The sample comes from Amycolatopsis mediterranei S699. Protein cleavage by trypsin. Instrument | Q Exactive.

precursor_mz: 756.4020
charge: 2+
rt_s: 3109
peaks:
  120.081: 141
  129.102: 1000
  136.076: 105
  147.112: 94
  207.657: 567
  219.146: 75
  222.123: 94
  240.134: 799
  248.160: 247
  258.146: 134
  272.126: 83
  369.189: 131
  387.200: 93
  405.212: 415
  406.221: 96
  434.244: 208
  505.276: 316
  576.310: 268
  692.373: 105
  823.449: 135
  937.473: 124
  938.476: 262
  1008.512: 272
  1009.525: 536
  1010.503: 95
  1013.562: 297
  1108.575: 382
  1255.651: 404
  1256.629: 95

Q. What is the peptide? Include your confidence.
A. EKFVADFVAAWTK (confidence 0.99)

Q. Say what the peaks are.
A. 147.112 (y1+ +K), 248.160 (y2+ +T), 434.244 (y3+ +W), 505.276 (y4+ +A), 576.310 (y5+ +A), 937.473 (y8+ +DFV), 1008.512 (y9+ +A), 258.146 (b2+ +EK), 405.212 (b3+ +F), 129.102 (y1-H2O+), 240.134 (b2-H2O+), 387.200 (b3-H2O+), 120.081 (Imm-F)

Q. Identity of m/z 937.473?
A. That peak, m/z 937.473, is y8+: the last 8 residues (DFVAAWTK), charge 1+.